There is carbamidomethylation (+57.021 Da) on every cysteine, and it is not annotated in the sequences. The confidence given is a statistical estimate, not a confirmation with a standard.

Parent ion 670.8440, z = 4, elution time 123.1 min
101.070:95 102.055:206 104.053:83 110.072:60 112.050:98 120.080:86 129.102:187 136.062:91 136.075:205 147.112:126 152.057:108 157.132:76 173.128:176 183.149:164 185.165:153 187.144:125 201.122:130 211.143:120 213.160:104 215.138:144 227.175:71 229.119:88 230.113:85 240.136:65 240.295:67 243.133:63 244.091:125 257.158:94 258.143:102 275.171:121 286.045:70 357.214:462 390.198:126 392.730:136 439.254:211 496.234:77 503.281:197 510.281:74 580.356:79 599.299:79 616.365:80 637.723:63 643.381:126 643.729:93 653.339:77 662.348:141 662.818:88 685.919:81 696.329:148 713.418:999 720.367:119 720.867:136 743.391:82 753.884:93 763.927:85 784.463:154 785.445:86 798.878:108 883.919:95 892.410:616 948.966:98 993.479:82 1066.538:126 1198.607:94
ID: TSHEIQKIEMLENDDLAPLIDQK
Confidence: 99%
Runners-up: none found
Chemical formula: C115H190N30O41S
Monoisotopic mass: 2679.3425 Da
Precursor error: +1.6 ppm
Ion assignments: 101.070 imm. Q | 102.055 imm. E | 104.053 imm. M | 110.072 imm. H | 129.102 y1-H2O | 147.112 y1 | 183.149 internal PL-CO | 201.122 internal DL-CO | 211.143 internal PL | 215.138 internal EI-CO | 227.175 internal LI | 229.119 internal DL | 243.133 internal EI | 244.091 internal EN | 257.158 y2-H2O | 258.143 y2-NH3 | 275.171 y2 | 357.214 y6++ | 390.198 y3 | 392.730 y7++ | 439.254 internal PLID | 503.281 y4 | 599.299 b10++ | 616.365 y5 | 662.348 y17+++ | 696.329 b6 | 713.418 y6 | 720.367 b12++ | 720.867 b12++ 13C | 784.463 y7 | 892.410 b15++

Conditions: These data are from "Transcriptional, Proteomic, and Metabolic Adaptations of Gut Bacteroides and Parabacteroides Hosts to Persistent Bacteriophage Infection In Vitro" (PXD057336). Digestion was done with trypsin. Instrument: Orbitrap Exploris 480; fragmentation: HCD.